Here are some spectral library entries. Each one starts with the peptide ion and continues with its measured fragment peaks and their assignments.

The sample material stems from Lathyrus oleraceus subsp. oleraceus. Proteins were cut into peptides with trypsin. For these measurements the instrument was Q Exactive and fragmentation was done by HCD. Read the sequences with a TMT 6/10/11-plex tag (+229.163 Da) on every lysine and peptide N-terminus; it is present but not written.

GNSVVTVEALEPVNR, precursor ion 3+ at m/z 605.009
110.071 = 6
112.087 = 6 R-NH3 immonium
120.081 = 38
136.076 = 10
152.071 = 6
155.081 = 3
155.118 = 3
157.072 = 5
157.133 = 7 internal AL-CO
158.092 = 7 y1-NH3
169.133 = 19 internal PV-CO
173.092 = 5 internal EA-CO
173.128 = 29 internal VT-CO
175.119 = 38 y1
181.097 = 4
183.077 = 4 internal EA-H2O
183.113 = 17 internal VT-H2O
185.129 = 6 internal AL
195.076 = 3
197.128 = 16 internal PV
201.087 = 9 internal EA
201.123 = 24 internal VT
209.092 = 4
212.103 = 6
214.119 = 4 internal VN
215.103 = 3
215.139 = 5 internal LE-CO
229.118 = 13 internal VE
229.129 = 4
230.170 = 33 tag ion
230.640 = 6
235.632 = 4
243.134 = 7 internal LE
244.145 = 6
255.108 = 10
262.118 = 4
271.169 = 4
271.660 = 4
272.135 = 26 y2-NH3
280.175 = 7
287.192 = 4 b1
289.161 = 10 y2
294.171 = 9
311.171 = 11 internal PVN
312.155 = 4 internal TVE-H2O
314.171 = 5 internal EAL
330.166 = 4 internal TVE
331.219 = 3
343.254 = 3
345.197 = 4
354.177 = 3
359.212 = 5
362.694 = 29
371.206 = 3 y3-NH3
373.240 = 5 a2
376.276 = 11
385.223 = 21
388.230 = 6 y3
394.229 = 16
401.234 = 19 b2
405.240 = 6
419.237 = 13
420.761 = 5
425.251 = 4
434.759 = 9
451.229 = 8
454.757 = 7
460.272 = 24 a3
468.256 = 22 y4-NH3
470.256 = 16 b3-H2O
480.313 = 5
483.266 = 9
485.283 = 100 y4
488.267 = 94 b3
517.777 = 4
529.318 = 15
559.340 = 38 a4
569.324 = 6 b4-H2O
587.335 = 97 b4
596.314 = 8 y5-H2O
614.326 = 20 y5
614.408 = 4
642.400 = 11
658.407 = 8 a5
685.401 = 3
686.403 = 47 b5
724.383 = 11
727.408 = 21 y6
743.421 = 9
759.456 = 3 a6
769.440 = 59 b6-H2O
787.451 = 34 b6
798.447 = 24 y7
837.466 = 4
886.519 = 3 b7
909.482 = 5 y8-H2O
927.490 = 19 y8
1015.563 = 5 b8
1026.560 = 5 y9
1127.606 = 4 y10
Confidence in the match: 0.99